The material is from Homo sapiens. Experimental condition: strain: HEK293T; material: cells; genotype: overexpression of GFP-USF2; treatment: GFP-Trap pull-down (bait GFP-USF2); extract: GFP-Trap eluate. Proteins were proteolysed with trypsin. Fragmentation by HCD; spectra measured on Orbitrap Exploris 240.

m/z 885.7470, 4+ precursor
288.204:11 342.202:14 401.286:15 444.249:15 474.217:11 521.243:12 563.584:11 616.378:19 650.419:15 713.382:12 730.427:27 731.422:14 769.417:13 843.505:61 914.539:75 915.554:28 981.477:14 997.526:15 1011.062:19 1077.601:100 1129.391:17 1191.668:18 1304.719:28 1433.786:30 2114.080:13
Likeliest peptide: IIDTPGLLKPEQVSALFGNIENIYALNSQLLR
Est. probability: 90%
Alternatives: none
Theoretical neutral mass: 3538.9399 Da; Matched intensity: 65%; Backbone bonds with an ion: 10 of 31; Protein: Pleckstrin homology domain-containing family G member 3 (PLEKHG3, A1L390); Location: 123-154; Taxon: Homo sapiens
Fragment assignments:
288.204 11 y2
342.202 14 b3
401.286 15 y3
444.249 15 ?
474.217 11 ?
521.243 12 ?
563.584 11 ?
616.378 19 y5
650.419 15 ?
713.382 12 y6-NH3
730.427 27 y6
731.422 14 ?
769.417 13 ?
843.505 61 y7
914.539 75 y8
915.554 28 ?
981.477 14 ?
997.526 15 ?
1011.062 19 ?
1077.601 100 y9
1129.391 17 ?
1191.668 18 ?
1304.719 28 y11
1433.786 30 y12
2114.080 13 ?